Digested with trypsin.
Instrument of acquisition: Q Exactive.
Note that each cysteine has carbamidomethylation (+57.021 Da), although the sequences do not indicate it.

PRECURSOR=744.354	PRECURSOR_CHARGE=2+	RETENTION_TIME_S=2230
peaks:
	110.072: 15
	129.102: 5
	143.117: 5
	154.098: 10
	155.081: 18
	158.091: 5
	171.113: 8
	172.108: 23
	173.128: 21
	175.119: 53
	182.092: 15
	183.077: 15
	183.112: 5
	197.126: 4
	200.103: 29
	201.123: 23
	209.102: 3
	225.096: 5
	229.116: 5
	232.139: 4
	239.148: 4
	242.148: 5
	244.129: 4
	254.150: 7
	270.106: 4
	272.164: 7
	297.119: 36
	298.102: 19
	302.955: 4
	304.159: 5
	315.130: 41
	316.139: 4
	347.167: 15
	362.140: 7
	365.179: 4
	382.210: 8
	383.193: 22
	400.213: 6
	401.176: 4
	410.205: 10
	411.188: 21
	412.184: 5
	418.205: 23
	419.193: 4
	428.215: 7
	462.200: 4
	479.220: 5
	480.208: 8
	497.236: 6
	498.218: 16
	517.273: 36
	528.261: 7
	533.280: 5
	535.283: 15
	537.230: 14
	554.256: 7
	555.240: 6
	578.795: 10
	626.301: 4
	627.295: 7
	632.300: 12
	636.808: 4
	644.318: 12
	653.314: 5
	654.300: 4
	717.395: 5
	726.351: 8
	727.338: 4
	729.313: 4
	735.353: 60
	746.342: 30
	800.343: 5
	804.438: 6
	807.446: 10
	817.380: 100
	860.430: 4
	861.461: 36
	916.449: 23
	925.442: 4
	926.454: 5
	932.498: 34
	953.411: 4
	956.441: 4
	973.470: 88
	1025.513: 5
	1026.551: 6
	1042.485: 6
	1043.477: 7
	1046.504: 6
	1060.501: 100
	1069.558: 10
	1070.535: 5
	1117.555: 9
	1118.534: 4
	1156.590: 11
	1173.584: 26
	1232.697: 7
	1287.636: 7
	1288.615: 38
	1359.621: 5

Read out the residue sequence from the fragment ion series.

For precursor m/z 744.354 and charge 2+: neutral mass 1486.693 Da.

y ladder as read from the C-terminus, with water plus a proton (19.018) as the base:
y1 175.119: +156.101 = R
y3 347.167: +172.048 = perhaps D + G (order unknown)
y4 418.205: +71.038 = A
y5 517.273: +99.068 = V
y6 632.300: +115.027 = D
y7 746.342: +114.042 = N
y8 817.380: +71.038 = A
y9 916.449: +99.069 = V
y10 973.470: +57.021 = G
y11 1060.501: +87.031 = S
y12 1173.584: +113.083 = L/I
y13 1288.615: +115.031 = D
From the last y ion to the whole peptide (MH+): 199.09 = perhaps A + Q (order unknown)

With a proton (1.007) as the starting point, the b ladder from the N-terminus reads:
b2 200.103: +199.096 = perhaps A + Q (order unknown)
b3 315.130: +115.027 = D
b4 428.215: +113.085 = L/I

Combined: [gap 199.096]DLSGVANDVA[gap 172.048]R. These steps give only the mass of each gap. Each L may be isoleucine.

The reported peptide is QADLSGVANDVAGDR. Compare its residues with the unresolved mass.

199.096 Da is QA, whose residues add up to 199.096.
172.048 Da is GD, whose residues add up to 172.048.
Its calculated mass is 1486.701 Da, and the precursor gives 1486.693.

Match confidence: 0.99
Fragment annotation: 817.380 (y8), 1060.501 (y11), 973.470 (y10), 735.353 (p-H2O++), 175.119 (y1), 315.130 (b3), 1288.615 (y13), 297.119 (b3-H2O), 517.273 (y5), 746.342 (y7), 200.103 (b2), 1173.584 (y12), 172.108 (a2), 916.449 (y9), 418.205 (y4), 201.123 (LS internal), 173.128 (LS-CO internal), 411.188 (b4-NH3), 298.102 (b3-NH3), 498.218 (b5-NH3), 182.092 (b2-H2O), 183.077 (b2-NH3), 347.167 (y3), 632.300 (y6), 410.205 (b4-H2O), 171.113 (VA internal), 428.215 (b4), 1043.477 (y11-NH3), 554.256 (b6-H2O), 555.240 (b6-NH3), 1042.485 (y11-H2O), 497.236 (b5-H2O), 229.116 (DL internal), 158.091 (y1-NH3), 143.117 (VA-CO internal), 183.112 (LS-H2O internal), 401.176 (y4-NH3), 244.129 (SGV internal), 729.313 (y7-NH3), 956.441 (y10-NH3)